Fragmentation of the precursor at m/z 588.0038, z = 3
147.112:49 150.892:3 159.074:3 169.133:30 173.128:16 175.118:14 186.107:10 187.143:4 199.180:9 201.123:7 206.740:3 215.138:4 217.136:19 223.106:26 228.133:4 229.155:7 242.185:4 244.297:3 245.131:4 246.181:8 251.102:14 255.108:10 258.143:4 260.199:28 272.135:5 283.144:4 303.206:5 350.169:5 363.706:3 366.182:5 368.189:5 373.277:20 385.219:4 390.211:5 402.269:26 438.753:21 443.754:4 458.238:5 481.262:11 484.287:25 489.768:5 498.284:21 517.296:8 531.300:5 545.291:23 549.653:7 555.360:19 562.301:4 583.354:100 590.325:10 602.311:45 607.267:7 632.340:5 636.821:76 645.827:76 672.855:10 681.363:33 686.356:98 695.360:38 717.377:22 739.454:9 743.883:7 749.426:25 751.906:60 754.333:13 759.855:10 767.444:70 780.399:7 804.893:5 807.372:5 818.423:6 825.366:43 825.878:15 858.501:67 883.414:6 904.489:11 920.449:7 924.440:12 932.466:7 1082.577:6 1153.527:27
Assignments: 583.354 = b5, 686.356 = b13-18^2, 645.827 = b12^2, 636.821 = b12-18^2, 767.444 = b7, 858.501 = y8, 751.906 = b14^2, 147.112 = y1, 602.311 = b11^2, 695.360 = b13^2, 260.199 = y2, 484.287 = b4, 749.426 = b7-18, 545.291 = b10^2, 498.284 = y9^2, 373.277 = y3, 555.360 = a5, 904.489 = b8, 481.262 = b9^2, 255.108 = b2-17, 590.325 = y11^2, 1082.577 = y10, 272.135 = b2, 489.768 = y9-17^2, 368.189 = b3-17, 242.185 = y2-18, 385.219 = b3, 187.143 = y3^2
Rank 1: DRLVVPSHGQNSVLLK
Reliability: 99%
Elemental formula: C77H132N24O23
Mass error: -0.1 ppm
Bonds covered: 14 of 15
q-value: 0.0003
Observed mass: 1760.990 Da

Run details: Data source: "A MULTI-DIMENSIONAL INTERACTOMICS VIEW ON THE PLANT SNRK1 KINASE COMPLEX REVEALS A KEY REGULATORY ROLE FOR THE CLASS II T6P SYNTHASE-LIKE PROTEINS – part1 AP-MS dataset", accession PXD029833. Taxon: Arabidopsis thaliana. Enzyme: trypsin.